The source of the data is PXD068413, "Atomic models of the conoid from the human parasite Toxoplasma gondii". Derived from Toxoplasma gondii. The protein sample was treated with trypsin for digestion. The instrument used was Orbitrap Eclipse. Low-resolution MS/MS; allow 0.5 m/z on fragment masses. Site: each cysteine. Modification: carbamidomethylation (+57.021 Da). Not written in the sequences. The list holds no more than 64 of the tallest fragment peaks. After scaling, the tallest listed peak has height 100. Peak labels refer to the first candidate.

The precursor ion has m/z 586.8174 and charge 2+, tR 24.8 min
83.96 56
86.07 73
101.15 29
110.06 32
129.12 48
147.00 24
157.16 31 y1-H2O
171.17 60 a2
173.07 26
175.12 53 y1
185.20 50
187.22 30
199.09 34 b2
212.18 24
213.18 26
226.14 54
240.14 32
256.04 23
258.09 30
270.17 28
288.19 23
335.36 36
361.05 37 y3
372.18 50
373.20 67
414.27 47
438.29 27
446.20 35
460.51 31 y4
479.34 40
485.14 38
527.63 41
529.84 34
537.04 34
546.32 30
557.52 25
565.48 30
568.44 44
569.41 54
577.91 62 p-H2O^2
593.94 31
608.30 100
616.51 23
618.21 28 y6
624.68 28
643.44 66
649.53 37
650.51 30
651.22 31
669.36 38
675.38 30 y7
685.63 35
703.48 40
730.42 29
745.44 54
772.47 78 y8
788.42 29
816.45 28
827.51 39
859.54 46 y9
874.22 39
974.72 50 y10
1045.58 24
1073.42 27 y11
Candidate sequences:
#1 VVDSPGASVVSR 99%
PTMs: none
Elemental formula: C49H85N15O18
Calculated mass: 1171.6197 Da
Precursor mass error: +0.5 ppm
Explained intensity: 23%
Bonds covered: 9 of 11
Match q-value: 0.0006
Protein's organism: Toxoplasma gondii
Residues whose order the peaks leave open: A7-S8, V10-S11